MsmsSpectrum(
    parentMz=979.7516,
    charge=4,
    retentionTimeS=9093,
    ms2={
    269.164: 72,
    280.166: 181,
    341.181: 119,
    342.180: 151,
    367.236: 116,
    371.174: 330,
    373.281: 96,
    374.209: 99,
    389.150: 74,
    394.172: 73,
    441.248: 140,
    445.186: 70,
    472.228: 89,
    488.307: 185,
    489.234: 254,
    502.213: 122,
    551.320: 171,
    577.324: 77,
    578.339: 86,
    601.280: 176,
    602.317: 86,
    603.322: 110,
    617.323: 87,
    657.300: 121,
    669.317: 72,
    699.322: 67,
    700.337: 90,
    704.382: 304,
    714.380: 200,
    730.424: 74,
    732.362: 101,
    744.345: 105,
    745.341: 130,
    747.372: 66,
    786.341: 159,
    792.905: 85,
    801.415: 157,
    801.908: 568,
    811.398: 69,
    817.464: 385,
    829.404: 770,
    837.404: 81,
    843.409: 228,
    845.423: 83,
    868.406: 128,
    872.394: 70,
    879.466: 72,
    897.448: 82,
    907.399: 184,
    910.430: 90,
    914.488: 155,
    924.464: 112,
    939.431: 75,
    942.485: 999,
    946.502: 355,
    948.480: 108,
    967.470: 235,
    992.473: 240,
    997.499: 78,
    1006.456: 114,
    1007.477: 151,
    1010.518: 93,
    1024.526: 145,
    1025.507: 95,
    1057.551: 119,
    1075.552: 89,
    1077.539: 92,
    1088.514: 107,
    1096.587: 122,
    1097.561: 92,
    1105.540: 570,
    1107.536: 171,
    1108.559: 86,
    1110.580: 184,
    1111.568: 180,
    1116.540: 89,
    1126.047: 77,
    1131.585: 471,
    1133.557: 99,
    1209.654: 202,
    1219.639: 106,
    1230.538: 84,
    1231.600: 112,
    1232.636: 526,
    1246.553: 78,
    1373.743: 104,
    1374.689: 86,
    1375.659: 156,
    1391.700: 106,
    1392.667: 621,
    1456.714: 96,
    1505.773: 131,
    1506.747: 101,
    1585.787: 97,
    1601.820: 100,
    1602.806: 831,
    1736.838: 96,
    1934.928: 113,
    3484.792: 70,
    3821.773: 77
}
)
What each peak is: {"942.485": "b9", "1602.806": "y14", "1392.667": "y12", "1105.540": "b10", "801.908": "y14++", "1232.636": "y11", "1131.585": "y10", "817.464": "y7", "946.502": "y8", "371.174": "internal PIC(+57.02)", "704.382": "y6", "489.234": "internal LYPD", "967.470": "b17++", "714.380": "internal PDKPIY", "488.307": "y4", "601.280": "b6", "551.320": "internal PDKPI", "1375.659": "y12-NH3", "342.180": "internal VGGQ", "441.248": "b5", "1505.773": "y13", "657.300": "internal PIC(+57.02)TGQ", "341.181": "internal PDK", "1057.551": "y9-NH3", "924.464": "b9-H2O", "1088.514": "b10-NH3", "374.209": "internal LYP", "1585.787": "y14-NH3", "373.281": "y3", "1077.539": "a10", "700.337": "b7", "602.317": "internal PIYDI", "792.905": "y14-H2O++", "389.150": "internal C(+57.02)VE", "445.186": "internal GQC(+57.02)V"}
First choice: VVGGQC(+57.02)VELYPDKPIYDIPAVPIC(+57.02)TGQELTDN(+0.98)LLK [0.90]
Molecular formula: C175H279N41O56S2
Calculated monoisotopic mass: 3914.9686 Da
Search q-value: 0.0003
Protein: Ferredoxin--NADP reductase 2 (Rmet_2452, Q1LKJ7)
Location: 60-94
Species: Cupriavidus metallidurans
Neutral mass: 3914.977 Da
Residues whose order the peaks leave open: V1-Q5, E8-L9, P11-D17, I18-V21, G26-Q27, T30-D31, L33-K35

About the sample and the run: Organism: Cupriavidus metallidurans CH34. The sample: medium: Tris-buffered mineral salt medium with sodium gluconate. The proteins underwent trypsin digestion. Tandem mass spectra were obtained on Orbitrap Exploris 480 by means of HCD fragmentation.